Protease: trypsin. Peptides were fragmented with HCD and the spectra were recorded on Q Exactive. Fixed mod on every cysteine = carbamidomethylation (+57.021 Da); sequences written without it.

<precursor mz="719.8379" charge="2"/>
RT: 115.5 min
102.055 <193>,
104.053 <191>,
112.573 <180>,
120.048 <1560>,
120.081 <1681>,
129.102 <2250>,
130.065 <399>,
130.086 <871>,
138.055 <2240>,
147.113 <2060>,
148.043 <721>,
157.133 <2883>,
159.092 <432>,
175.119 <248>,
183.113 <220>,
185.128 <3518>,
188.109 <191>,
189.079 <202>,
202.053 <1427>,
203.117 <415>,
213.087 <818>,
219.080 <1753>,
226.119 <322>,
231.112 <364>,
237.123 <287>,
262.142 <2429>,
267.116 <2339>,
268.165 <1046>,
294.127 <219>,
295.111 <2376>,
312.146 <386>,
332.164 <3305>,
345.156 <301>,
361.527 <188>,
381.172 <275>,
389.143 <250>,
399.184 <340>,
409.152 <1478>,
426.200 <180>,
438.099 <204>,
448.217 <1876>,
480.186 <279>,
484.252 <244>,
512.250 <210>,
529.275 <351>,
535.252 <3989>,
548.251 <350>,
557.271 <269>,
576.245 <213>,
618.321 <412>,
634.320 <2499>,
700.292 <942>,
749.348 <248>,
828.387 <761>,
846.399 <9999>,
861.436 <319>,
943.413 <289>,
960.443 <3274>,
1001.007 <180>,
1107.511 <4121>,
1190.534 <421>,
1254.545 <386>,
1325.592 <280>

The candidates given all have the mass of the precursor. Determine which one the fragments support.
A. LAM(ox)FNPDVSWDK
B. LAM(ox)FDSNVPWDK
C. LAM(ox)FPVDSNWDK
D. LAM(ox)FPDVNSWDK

Final answer: A, LAM(ox)FNPDVSWDK. b and y ions matched: 13 for A, 9 for B, 9 for C and 10 for D.

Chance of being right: 0.99
Annotation: 104.053 is imm(M), 120.081 is imm(F), 129.102 is y1-H2O, 130.086 is y1-NH3, 147.113 is y1, 157.133 is a2, 159.092 is imm(W), 185.128 is b2, 213.087 is internal-PD, 219.080 is internal-AM(ox), 262.142 is y2, 267.116 is internal-M(ox)F-CO, 268.165 is b3-CH4SO, 295.111 is internal-M(ox)F, 332.164 is b3, 389.143 is internal-SWD, 399.184 is internal-PDVS, 409.152 is internal-M(ox)FN, 426.200 is internal-NPDV, 448.217 is y3, 529.275 is b5-CH4SO, 535.252 is y4, 576.245 is b5-NH3, 634.320 is y5, 700.292 is internal-PDVSWD, 749.348 is y6, 828.387 is y7-H2O, 846.399 is y7, 943.413 is y8-NH3, 960.443 is y8, 1107.511 is y9, 1254.545 is y10, 1325.592 is y11